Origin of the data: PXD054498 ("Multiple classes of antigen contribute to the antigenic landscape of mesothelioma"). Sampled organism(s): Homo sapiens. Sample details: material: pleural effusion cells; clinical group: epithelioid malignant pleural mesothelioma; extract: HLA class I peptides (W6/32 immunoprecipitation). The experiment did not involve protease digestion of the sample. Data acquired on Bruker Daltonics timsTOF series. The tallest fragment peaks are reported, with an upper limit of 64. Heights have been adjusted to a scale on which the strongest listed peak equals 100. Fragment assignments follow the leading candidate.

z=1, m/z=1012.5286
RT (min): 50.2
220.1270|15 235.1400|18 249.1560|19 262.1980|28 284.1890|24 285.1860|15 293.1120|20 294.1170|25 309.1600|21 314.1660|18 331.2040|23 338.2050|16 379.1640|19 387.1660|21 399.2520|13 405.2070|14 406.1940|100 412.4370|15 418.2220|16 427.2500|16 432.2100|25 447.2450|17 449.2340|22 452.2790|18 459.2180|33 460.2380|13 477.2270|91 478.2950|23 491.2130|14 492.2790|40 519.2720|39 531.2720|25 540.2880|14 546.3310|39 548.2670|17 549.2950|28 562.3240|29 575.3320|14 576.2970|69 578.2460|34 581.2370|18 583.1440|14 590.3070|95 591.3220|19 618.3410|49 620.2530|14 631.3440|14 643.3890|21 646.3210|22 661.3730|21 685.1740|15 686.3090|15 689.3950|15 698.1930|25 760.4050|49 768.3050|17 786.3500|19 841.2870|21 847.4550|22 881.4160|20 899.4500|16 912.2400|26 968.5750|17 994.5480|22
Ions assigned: y8 (899.4500) | b3 (406.1940) | b4 (519.2720) | b5 (590.3070) | b6 (689.3950) | b7 (760.4050) | b8 (847.4550) | y4-H2O (405.2070) | y8-H2O (881.4160) | a2 (249.1560) | a5 (562.3240) | precursor-H2O (994.5480) | internal ELA (314.1660) | internal YELA (477.2270)
First choice: IYELAVASF - very strong, 98%
Modifications: none
Monoisotopic mass: 1011.5277 Da
Matched intensity: 33%
Bond coverage: 7 of 8
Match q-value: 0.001
Protein match: Cytochrome c oxidase subunit 7A2, mitochondrial (COX7A2, P14406)
Residues: 70-78
Taxon: Homo sapiens
Order not shown by the fragments: Y2-E3